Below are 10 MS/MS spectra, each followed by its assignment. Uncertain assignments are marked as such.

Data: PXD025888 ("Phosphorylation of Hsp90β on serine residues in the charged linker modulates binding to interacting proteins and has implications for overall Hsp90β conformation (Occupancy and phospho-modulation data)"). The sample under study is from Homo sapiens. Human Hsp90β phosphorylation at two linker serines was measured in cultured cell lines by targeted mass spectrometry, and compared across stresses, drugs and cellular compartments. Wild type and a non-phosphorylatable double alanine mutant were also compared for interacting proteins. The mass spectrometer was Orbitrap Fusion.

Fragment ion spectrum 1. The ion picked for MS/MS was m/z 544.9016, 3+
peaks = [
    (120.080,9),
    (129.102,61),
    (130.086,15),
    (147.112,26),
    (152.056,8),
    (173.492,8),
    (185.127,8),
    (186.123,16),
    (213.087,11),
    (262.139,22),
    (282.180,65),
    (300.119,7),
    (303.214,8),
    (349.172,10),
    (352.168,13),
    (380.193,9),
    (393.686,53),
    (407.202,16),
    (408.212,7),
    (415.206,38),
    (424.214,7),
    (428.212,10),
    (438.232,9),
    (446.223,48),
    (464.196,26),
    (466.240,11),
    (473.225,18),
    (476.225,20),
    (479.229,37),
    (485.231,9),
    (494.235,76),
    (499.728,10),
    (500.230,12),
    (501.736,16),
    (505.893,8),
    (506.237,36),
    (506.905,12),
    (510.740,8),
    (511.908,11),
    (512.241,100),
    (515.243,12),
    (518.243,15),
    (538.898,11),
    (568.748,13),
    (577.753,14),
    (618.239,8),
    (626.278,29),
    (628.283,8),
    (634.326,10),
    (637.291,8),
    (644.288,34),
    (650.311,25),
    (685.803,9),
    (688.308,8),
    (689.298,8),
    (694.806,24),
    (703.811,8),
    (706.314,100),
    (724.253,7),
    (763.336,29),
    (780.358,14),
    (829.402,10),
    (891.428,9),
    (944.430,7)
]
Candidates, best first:
- RSYSPDGKES(+79.97)PSDK	very high
Modifications: phosphorylation on S10
Error: +0.1 ppm
Labelled peaks: 512.241 parent-H3PO4^3+, 706.314 b(6), 494.235 b(4), 129.102 y(1)-H2O, 446.223 y(4), 415.206 y(8)-H3PO4^2+, 644.288 y(6)-H3PO4, 763.336 b(7), 147.112 y(1), 464.196 y(8)^2+, 694.806 b(13)-H3PO4^2+, 262.139 y(2), 476.225 b(4)-H2O, 407.202 b(3), 501.736 b(9)-H2O^2+, 186.123 int. GK, 130.086 y(1)-NH3, 515.243 y(5)-H3PO4, 538.898 parent-H2O^3+, 466.240 a(4), 213.087 int. PD, 428.212 y(4)-H2O, 829.402 y(8)-H3PO4, 349.172 y(3), 891.428 b(8), 510.740 b(9)^2+, 637.291 b(12)-H3PO4^2+, 688.308 b(6)-H2O, 300.119 int. SPD, 724.253 y(6)-H2O, 944.430 y(9)-H3PO4, 408.212 b(3) iso1

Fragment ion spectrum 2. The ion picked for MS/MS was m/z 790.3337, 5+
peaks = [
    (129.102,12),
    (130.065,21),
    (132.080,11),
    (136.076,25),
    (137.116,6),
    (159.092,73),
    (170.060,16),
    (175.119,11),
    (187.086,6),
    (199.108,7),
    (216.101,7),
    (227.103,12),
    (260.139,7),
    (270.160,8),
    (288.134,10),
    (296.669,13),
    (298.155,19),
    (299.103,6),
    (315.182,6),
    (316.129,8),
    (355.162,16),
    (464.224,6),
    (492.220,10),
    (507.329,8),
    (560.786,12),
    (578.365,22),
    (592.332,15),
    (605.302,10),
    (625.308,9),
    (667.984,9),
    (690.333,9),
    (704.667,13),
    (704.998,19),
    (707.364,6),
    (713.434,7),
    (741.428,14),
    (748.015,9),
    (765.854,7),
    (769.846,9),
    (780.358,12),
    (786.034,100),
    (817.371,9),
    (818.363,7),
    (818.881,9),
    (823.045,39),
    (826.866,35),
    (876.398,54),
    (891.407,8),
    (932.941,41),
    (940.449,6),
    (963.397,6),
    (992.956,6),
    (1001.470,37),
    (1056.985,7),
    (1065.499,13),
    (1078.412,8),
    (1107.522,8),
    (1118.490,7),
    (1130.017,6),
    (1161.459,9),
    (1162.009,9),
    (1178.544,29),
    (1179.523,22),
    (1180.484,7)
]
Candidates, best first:
- WKGYDS(+79.97)EDDTWEPEQHLVNC(+57.02)EEYIHDFNRR	high
- WKGYDSEDDT(+79.97)WEPEQHLVNC(+57.02)EEYIHDFNRR	very low
Modifications: phosphorylation on S6 and carbamidomethylation on C20
Error: +0.1 ppm
Labelled peaks (first sequence): 786.034 y(18)^3+, 159.092 imm. W, 876.398 y(13)^2+, 932.941 y(14)^2+, 1001.470 y(15)^2+, 826.866 y(12)^2+, 1178.544 y(18)^2+, 136.076 imm. Y, 298.155 b(2)-NH3, 355.162 int. PEQ, 592.332 y(4), 1065.499 y(16)^2+, 296.669 y(4)^2+, 560.786 y(8)^2+, 227.103 int. EP, 175.119 y(1), 288.134 int. TW, 605.302 int. PEQHL, 492.220 int. PEQH, 667.984 y(15)^3+, 625.308 y(9)^2+, 769.846 y(11)^2+, 690.333 y(5)-NH3, 1078.412 b(9)-H3PO4, 316.129 int. WE, 199.108 int. EP-CO, 260.139 int. TW-CO, 1056.985 y(16)-NH3^2+, 1130.017 y(17)^2+, 707.364 y(5), 992.956 y(15)-NH3^2+, 315.182 b(2)

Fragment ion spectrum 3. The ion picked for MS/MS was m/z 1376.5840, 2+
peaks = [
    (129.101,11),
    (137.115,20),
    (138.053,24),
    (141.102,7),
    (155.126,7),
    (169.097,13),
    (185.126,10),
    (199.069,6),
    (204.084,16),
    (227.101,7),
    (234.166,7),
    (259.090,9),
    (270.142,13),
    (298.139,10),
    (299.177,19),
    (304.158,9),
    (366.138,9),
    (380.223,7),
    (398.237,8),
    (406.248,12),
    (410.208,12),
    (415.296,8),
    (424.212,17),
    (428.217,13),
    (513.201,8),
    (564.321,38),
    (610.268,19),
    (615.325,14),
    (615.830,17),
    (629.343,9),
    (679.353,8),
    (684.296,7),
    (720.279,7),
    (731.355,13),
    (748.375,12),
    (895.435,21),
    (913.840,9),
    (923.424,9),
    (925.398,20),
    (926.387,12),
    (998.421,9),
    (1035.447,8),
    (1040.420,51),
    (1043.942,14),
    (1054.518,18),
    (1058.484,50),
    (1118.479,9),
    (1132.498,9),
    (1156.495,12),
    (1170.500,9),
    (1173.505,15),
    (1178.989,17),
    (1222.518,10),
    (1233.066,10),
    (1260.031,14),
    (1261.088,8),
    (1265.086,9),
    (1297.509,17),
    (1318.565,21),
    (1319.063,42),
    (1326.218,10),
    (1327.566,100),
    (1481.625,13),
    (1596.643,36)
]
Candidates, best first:
- GR(+10.01)AEGEWEDQEALDYFS(+79.97)DK(+8.01)ESGK(+8.01)	very high
Modifications: a heavy SILAC label on R2, phosphorylation on S17, a heavy SILAC label on K19 and a heavy SILAC label on K23
Error: -0.5 ppm
Labelled peaks: 1327.566 parent-H3PO4^2+, 1040.420 b(9), 1058.484 y(9)-H3PO4, 564.321 y(5), 1596.643 b(14), 895.435 y(8)-H3PO4, 137.115 y(1)-H2O, 925.398 b(8), 610.268 b(6), 299.177 y(3), 424.212 b(4), 1297.509 b(11), 1173.505 y(10)-H3PO4, 428.217 y(4), 1481.625 b(13), 410.208 y(4)-H2O, 748.375 y(7)-H3PO4, 926.387 b(8) iso1, 1156.495 y(9), 185.126 int. AL, 679.353 y(6), 684.296 y(11)-NH3^2+, 155.126 y(1)

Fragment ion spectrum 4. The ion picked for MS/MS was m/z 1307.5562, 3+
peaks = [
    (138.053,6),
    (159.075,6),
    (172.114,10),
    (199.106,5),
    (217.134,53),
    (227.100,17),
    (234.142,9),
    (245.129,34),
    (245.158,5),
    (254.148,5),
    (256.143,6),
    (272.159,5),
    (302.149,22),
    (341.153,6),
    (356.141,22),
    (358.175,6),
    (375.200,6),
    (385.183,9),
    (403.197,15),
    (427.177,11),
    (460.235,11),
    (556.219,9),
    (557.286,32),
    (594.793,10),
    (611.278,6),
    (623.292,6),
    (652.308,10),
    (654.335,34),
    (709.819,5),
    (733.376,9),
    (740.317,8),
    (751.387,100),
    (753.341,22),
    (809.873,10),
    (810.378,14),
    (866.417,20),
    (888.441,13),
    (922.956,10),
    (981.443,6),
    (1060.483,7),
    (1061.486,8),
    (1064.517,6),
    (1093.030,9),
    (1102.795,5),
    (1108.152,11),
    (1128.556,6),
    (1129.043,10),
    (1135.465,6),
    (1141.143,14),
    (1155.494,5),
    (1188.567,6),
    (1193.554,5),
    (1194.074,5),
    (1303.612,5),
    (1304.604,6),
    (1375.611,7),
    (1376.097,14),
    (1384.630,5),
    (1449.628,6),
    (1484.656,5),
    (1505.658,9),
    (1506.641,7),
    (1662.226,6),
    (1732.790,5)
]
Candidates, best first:
- MLGTPEEAES(+79.97)S(+79.97)EDEAGPWILLSDDKGDHPPPPESK	moderate
- MLGT(+79.97)PEEAES(+79.97)SEDEAGPWILLSDDKGDHPPPPESK	very low
- MLGT(+79.97)PEEAESS(+79.97)EDEAGPWILLSDDKGDHPPPPESK	very low
Labelled peaks (first sequence): 751.387 y(7), 217.134 a(2), 654.335 y(6), 245.129 b(2), 557.286 y(5), 302.149 b(3), 356.141 int. PEE, 753.341 y(14)^2+, 866.417 y(16)^2+, 227.100 int. PE, 403.197 b(4), 810.378 y(15)^2+ iso1, 888.441 y(8), 427.177 int. PEEA, 460.235 y(4), 1129.043 y(21)^2+ iso1, 922.956 y(17)^2+, 594.793 y(11)^2+, 652.308 y(12)^2+, 809.873 y(15)^2+, 556.219 int. PEEAE, 1505.658 y(14), 1093.030 y(20)^2+, 733.376 y(7)-H2O, 385.183 b(4)-H2O, 234.142 y(2), 740.317 b(7)-H2O, 1061.486 y(10) iso1, 1506.641 y(14) iso1, 1060.483 y(10), 1188.567 y(11), 375.200 a(4), 159.075 int. GT, 1304.604 y(12) iso1, 611.278 b(6)-H2O, 1064.517 y(19)^2+, 1128.556 y(21)^2+, 341.153 int. GPW, 272.159 int. LGT, 709.819 y(13)^2+, 254.148 int. LGT-H2O, 199.106 int. TP, 1303.612 y(12)

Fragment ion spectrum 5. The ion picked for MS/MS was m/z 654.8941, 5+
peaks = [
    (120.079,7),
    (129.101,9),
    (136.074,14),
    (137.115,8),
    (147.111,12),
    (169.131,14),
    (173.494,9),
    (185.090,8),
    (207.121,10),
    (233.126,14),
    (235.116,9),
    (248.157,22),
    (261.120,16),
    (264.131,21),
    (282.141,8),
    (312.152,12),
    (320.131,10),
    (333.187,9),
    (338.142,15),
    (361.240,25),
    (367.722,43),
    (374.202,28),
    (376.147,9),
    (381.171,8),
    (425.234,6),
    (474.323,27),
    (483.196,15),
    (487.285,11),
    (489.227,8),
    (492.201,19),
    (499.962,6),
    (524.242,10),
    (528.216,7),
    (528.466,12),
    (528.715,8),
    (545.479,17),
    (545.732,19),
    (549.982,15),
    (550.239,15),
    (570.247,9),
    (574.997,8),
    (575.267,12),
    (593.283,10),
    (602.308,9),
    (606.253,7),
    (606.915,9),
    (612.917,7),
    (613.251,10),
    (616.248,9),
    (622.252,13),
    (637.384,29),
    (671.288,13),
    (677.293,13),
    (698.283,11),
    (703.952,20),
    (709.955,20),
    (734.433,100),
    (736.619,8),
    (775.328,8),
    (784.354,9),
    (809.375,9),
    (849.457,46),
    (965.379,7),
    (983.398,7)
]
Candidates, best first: no reliable match

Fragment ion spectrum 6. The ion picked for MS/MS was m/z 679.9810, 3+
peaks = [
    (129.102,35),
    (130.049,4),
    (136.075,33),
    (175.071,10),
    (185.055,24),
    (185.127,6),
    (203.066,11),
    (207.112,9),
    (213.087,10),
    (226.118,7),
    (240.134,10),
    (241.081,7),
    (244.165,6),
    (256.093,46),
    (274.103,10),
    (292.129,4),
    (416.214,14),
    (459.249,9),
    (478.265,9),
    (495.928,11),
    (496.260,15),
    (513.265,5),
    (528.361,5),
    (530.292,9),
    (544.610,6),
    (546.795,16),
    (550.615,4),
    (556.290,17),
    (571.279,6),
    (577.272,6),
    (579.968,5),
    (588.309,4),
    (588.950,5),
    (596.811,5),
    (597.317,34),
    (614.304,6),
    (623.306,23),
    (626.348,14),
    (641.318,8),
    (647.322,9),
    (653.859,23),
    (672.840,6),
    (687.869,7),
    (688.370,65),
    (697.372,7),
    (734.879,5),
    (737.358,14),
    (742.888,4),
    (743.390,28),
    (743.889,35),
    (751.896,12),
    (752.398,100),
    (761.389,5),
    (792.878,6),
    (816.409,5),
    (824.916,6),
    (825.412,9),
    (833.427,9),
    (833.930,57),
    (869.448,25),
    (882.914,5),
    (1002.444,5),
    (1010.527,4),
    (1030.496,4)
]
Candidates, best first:
- DSAYQS(+79.97)ITHYR(+10.01)PVSASR(+10.01)	very high
Modifications: phosphorylation on S6, a heavy SILAC label on R11 and a heavy SILAC label on R17
Error: -0.4 ppm
Labelled peaks: 752.398 y(13)-H3PO4^2+, 688.370 y(12)-H3PO4^2+, 833.930 y(14)-H3PO4^2+, 256.093 b(3)-H2O, 597.317 y(10)^2+, 136.075 imm. Y, 869.448 y(15)-H3PO4^2+, 185.055 b(2)-H2O, 653.859 y(11)^2+, 546.795 y(9)^2+, 737.358 y(12)^2+, 626.348 y(6), 203.066 b(2), 175.071 a(2), 274.103 b(3), 478.265 y(8)^2+, 647.322 parent-H3PO4^3+, 792.878 y(13)-NH3^2+, 185.127 y(1), 882.914 y(14)^2+, 588.950 y(14)^3+, 588.309 y(10)-H2O^2+, 292.129 int. YQ

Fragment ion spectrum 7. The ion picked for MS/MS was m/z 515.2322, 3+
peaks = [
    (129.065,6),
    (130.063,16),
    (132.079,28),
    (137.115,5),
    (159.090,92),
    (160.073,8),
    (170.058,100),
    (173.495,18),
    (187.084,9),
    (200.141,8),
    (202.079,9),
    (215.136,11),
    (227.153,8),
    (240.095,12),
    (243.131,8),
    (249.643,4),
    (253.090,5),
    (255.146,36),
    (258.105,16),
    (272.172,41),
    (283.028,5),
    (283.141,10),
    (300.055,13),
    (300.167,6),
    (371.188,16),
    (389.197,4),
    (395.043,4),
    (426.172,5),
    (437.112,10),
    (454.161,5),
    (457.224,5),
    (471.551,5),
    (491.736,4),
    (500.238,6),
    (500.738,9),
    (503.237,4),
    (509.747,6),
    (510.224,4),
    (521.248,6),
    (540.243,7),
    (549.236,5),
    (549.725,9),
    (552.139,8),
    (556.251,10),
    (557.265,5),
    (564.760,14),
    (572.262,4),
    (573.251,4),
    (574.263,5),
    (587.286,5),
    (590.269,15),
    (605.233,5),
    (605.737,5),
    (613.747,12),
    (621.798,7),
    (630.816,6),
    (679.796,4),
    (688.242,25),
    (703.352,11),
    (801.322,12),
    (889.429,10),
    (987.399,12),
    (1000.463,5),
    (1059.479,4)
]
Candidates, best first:
- WIEQWIK(+8.01)DHNS(+79.97)	very high
Modifications: a heavy SILAC label on K7 and phosphorylation on S11
Error: -0.0 ppm
Labelled peaks: 159.090 imm. W, 272.172 a(2), 688.242 y(5), 371.188 int. IEQ, 258.105 int. EQ, 590.269 y(5)-H3PO4, 300.055 y(2), 801.322 y(6), 613.747 y(9)-H2O^2+, 987.399 y(7), 240.095 int. EQ-H2O, 215.136 int. IE-CO, 703.352 y(6)-H3PO4, 889.429 y(7)-H3PO4, 437.112 y(3), 549.725 y(8)-NH3^2+, 202.079 y(2)-H3PO4, 243.131 int. IE, 552.139 y(4), 540.243 b(4)-NH3, 300.167 b(2), 454.161 y(4)-H3PO4, 253.090 int. DH, 557.265 b(4), 283.028 y(2)-NH3, 549.236 y(8)-H2O^2+, 503.237 int. K(+8.01)DHN, 389.197 int. K(+8.01)DH

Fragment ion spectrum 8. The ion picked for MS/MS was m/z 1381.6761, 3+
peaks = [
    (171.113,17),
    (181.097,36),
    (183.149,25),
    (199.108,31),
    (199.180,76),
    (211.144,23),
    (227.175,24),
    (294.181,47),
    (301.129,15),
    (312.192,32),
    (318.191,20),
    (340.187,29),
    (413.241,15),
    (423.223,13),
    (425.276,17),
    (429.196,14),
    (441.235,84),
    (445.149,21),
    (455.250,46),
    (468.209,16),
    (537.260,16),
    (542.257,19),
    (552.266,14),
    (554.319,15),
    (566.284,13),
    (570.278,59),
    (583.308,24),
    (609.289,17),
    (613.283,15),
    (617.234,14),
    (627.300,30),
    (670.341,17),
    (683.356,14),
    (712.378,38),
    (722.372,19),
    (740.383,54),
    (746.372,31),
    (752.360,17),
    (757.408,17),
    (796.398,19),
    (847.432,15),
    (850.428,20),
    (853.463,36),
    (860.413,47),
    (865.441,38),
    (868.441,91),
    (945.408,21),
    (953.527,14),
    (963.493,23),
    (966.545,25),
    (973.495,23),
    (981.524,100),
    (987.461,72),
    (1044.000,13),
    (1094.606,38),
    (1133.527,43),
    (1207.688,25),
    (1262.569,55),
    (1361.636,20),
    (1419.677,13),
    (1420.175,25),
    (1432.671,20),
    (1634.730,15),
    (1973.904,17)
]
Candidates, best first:
- IIPTLEEGLQLPS(+79.97)PTATSQLPLESDAVEC(+57.02)LNYQHYK(+8.01)	moderate
- IIPTLEEGLQLPSPTATS(+79.97)QLPLESDAVEC(+57.02)LNYQHYK(+8.01)	very low
- IIPTLEEGLQLPSPT(+79.97)ATSQLPLESDAVEC(+57.02)LNYQHYK(+8.01)	very low
- IIPTLEEGLQLPSPTAT(+79.97)SQLPLESDAVEC(+57.02)LNYQHYK(+8.01)	very low
Labelled peaks (first sequence): 441.235 int. PTLE, 199.180 a(2), 987.461 y(16)^2+, 570.278 int. PTLEE, 1262.569 y(9), 860.413 y(6), 294.181 int. IPT-H2O, 455.250 y(3), 1133.527 y(8), 1094.606 b(10), 853.463 b(8), 312.192 int. IPT, 746.372 y(5), 627.300 int. PTLEEG, 340.187 int. PLE, 1420.175 y(25)-H3PO4^2+ iso1, 1207.688 b(11), 966.545 b(9), 227.175 b(2), 583.308 y(4), 973.495 y(7), 318.191 y(2), 1361.636 y(10), 1432.671 y(11), 1973.904 y(16), 425.276 b(4), 613.283 int. PLESDA, 1634.730 y(13), 429.196 int. LEEG, 1044.000 y(17)^2+, 1419.677 y(25)-H3PO4^2+, 566.284 y(4)-NH3

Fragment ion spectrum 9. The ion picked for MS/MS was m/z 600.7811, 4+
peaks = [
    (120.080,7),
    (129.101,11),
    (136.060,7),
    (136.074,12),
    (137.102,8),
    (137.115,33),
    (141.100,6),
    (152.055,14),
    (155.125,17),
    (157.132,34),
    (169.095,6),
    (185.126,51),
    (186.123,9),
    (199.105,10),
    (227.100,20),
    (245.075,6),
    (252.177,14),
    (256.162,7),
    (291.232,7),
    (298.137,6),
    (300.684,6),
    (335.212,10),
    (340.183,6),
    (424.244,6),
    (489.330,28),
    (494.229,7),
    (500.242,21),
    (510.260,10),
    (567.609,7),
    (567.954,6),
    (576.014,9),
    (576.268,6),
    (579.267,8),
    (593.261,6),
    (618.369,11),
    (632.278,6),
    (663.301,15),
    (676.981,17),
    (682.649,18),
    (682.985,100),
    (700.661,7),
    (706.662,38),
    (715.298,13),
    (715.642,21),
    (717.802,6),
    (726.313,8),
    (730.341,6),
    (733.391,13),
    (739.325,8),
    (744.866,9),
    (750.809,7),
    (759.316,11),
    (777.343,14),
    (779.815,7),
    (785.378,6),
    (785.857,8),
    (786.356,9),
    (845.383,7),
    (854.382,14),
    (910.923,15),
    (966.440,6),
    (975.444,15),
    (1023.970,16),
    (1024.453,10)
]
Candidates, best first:
- IAAPELHK(+8.01)GDS(+79.97)DSEEDEPTK(+8.01)K(+8.01)	low
- IAAPELHK(+8.01)GDSDS(+79.97)EEDEPTK(+8.01)K(+8.01)	very low
Labelled peaks (first sequence): 185.126 b(2), 157.132 a(2), 137.115 y(1)-H2O, 489.330 y(4), 715.642 y(18)^3+, 155.125 y(1), 1023.970 y(18)-H3PO4^2+, 975.444 y(17)-H3PO4^2+, 910.923 y(16)-H3PO4^2+, 854.382 y(15)-H3PO4^2+, 733.391 y(6), 618.369 y(5), 335.212 int. PTK(+8.01), 786.356 y(14)-H3PO4^2+ iso1, 739.325 y(19)^3+, 785.857 y(14)-H3PO4^2+, 256.162 b(3), 291.232 y(2), 298.137 int. APE, 300.684 y(5)-H2O^2+, 340.183 int. PEL, 717.802 y(13)-H3PO4^2+

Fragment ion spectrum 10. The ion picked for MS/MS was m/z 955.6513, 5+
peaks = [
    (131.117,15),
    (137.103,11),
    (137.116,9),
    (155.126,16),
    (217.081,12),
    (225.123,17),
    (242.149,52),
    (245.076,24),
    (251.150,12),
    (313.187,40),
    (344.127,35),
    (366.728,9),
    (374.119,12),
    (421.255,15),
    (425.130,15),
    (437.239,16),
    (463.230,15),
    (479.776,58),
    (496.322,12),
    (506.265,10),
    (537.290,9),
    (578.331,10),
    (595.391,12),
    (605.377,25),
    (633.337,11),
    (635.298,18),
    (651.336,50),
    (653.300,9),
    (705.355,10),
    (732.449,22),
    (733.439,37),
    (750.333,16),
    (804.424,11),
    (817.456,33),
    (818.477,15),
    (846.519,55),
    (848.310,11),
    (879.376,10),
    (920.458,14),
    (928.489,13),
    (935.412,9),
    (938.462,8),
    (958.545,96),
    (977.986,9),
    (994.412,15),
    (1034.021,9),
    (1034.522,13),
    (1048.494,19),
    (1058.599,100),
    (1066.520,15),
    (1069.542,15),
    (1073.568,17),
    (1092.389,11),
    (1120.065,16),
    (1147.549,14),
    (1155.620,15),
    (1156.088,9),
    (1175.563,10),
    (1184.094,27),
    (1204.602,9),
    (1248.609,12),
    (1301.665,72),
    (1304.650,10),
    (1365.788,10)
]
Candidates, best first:
- IQALGLHLPDPPLES(+79.97)EDEDEEGATALNNHSSIPMDPEHVELVK(+8.01)	very high
Modifications: phosphorylation on S15 and a heavy SILAC label on K43
Error: -1.0 ppm
Labelled peaks: 1058.599 b(10), 958.545 y(8), 1301.665 y(11), 479.776 y(8)^2+, 846.519 b(8), 242.149 b(2), 651.336 y(11)^2+, 313.187 b(3), 733.439 b(7), 344.127 int. PMD, 1184.094 y(22)^2+, 245.076 int. ED, 732.449 y(6), 225.123 b(2)-NH3, 1073.568 y(9), 155.126 y(1), 1120.065 y(20)^2+, 437.239 int. PPLE, 1069.542 y(19)^2+, 463.230 int. HLPD, 421.255 int. LGLH, 920.458 y(16)^2+, 1034.522 y(18)^2+ iso1, 217.081 int. ED-CO, 496.322 y(4), 374.119 int. EDE, 251.150 int. LH, 595.391 y(5), 1248.609 y(23)^2+, 578.331 b(11)^2+, 705.355 int. PEHVEL, 1365.788 b(13), 1034.021 y(18)^2+, 366.728 y(6)^2+, 137.116 y(1)-H2O, 537.290 y(9)^2+, 1204.602 y(10)